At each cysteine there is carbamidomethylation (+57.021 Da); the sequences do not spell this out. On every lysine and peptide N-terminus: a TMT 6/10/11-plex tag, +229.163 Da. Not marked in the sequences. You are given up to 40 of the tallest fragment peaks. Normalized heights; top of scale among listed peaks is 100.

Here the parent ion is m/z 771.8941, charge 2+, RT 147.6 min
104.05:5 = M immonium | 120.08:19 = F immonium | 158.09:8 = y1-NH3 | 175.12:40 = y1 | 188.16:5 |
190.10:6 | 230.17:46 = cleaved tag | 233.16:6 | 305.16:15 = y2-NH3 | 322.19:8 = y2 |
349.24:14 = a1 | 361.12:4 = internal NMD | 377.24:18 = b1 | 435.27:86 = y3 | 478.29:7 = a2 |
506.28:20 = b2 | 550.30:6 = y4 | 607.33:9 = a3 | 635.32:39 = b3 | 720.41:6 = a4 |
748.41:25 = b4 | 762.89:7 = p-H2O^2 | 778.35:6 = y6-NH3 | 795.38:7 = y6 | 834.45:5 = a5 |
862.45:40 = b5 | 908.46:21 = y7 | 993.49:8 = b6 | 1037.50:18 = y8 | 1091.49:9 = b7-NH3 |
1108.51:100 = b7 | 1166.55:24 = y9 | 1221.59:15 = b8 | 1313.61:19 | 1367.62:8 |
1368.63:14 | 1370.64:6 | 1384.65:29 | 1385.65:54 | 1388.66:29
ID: FEELNMDLFR
Conf.: 0.99
PTMs: only the fixed ones | Elemental formula: C67[13C]4H108N15[15N]O20S | Monoisotopic mass: 1541.7751 Da | Cleavages seen: 9 of 9 | Source protein: 78 kDa glucose-regulated protein (HSPA5, A0ABI7ZXH2) | Neutral mass: 1541.774 Da | Residues whose order the peaks leave open: none

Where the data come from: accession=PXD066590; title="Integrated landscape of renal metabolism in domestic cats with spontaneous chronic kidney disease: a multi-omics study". Sample organism: Felis catus. Recorded for this sample: material: kidney cortex. Protease for the digest: trypsin. The spectra were recorded on Orbitrap Fusion Lumos.